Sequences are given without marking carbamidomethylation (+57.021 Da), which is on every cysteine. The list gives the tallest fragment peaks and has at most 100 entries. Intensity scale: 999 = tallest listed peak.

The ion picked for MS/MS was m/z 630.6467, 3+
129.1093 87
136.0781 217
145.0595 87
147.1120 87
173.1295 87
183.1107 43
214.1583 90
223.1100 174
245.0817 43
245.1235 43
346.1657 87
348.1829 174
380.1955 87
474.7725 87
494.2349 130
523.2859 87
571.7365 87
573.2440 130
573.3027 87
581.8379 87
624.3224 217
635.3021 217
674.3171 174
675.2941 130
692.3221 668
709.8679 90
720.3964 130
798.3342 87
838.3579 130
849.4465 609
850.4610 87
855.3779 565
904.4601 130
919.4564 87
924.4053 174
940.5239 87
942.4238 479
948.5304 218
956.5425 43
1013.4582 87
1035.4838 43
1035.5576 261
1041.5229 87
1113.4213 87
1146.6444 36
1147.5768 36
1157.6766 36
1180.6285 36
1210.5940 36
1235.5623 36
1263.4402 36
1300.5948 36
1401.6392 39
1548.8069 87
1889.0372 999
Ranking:
  LNHEIIEVSYGSEANSK, probability 99%
Modified residues: none; Formula: C81H128N22O30; Precursor error: +0.8 ppm; Share of listed intensity explained: 55%; Bond coverage: 9 of 16; Observed mass: 1888.918 Da
Marked peaks:
136.0781: imm(Y)
145.0595: internal-GS
147.1120: y1
348.1829: y3
380.1955: internal-HEI
494.2349: b4
635.3021: y6
674.3171: y7-H2O
675.2941: y7-NH3
692.3221: y7
720.3964: b6
838.3579: y8-NH3
849.4465: b7
855.3779: y8
924.4053: y9-H2O
942.4238: y9
948.5304: b8
1035.5576: b9

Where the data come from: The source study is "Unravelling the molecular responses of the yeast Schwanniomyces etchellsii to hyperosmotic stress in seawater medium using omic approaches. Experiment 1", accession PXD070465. Sample conditions: organism: Schwanniomyces etchellsii; strain: CECT 11406; material: yeast cells. Proteolytic enzyme: trypsin. For these measurements the instrument was TripleTOF 6600+.